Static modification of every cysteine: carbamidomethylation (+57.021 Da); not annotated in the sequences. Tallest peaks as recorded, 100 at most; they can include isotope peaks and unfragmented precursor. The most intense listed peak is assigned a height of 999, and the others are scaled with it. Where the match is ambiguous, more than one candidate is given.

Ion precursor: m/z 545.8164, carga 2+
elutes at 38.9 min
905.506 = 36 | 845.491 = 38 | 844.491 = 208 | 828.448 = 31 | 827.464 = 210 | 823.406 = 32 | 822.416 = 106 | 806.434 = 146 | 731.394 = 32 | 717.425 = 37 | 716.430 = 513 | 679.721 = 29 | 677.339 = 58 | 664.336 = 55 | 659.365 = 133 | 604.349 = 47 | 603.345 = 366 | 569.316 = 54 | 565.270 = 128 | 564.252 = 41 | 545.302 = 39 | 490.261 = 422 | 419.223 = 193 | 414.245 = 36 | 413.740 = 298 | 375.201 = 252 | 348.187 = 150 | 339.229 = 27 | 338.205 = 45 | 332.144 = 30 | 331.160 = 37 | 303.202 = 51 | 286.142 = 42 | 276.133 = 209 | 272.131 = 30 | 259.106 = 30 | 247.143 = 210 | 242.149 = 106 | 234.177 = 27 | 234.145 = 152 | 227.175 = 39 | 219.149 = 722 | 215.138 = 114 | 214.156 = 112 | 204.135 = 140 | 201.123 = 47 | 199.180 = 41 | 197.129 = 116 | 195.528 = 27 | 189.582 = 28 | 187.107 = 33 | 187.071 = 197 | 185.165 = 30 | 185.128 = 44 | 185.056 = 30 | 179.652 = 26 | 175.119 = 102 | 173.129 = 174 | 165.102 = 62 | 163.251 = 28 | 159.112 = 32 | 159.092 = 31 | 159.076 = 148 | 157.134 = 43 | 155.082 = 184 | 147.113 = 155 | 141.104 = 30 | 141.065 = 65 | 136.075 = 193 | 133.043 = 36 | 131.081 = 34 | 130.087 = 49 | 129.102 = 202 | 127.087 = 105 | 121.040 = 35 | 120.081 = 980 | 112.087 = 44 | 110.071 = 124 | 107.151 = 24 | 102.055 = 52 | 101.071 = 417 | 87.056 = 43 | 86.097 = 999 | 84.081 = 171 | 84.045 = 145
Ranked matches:
#1 VFQLLAANSK, very strong
PTMs: none; Mass error: +0.0 ppm; Share of listed intensity explained: 68%; Cleavages seen: 8 of 9; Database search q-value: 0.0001; Protein match: Uncharacterized protein (TGGT1_235160, S7WBE3); Neutral mass: 1089.618 Da
Annotated peaks: 84.05 -> immonium Q-17; 84.08 -> immonium K-17; 86.10 -> immonium L/I; 87.06 -> immonium N; 101.07 -> immonium Q; 120.08 -> immonium F; 129.10 -> y1-18; 130.09 -> y1-17; 147.11 -> y1; 157.13 -> int. LA-28; 185.13 -> int. LA; 199.18 -> int. LL-28; 214.16 -> int. QL-28; 219.15 -> a2; 227.18 -> int. LL; 234.15 -> y2; 242.15 -> int. QL; 247.14 -> b2; 276.13 -> int. FQ; 331.16 -> y3-17; 348.19 -> y3; 375.20 -> b3; 413.74 -> y8-18^2; 414.25 -> y8-18^2 13C; 419.22 -> y4; 490.26 -> y5; 603.35 -> y6; 604.35 -> y6 13C; 716.43 -> y7; 827.46 -> y8-17; 844.49 -> y8; 845.49 -> y8 13C

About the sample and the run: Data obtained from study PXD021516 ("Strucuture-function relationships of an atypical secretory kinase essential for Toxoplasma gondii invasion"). The biological source of the sample is Toxoplasma gondii GT1. RON4 immunoprecipitate run into SDS-PAGE gel, in-gel trypsin digestion, nanoLC (Easy nLC 1000, C18) on Q Exactive Plus Orbitrap. enzyme=trypsin. The mass spectrometer used for acquisition was Q Exactive Plus.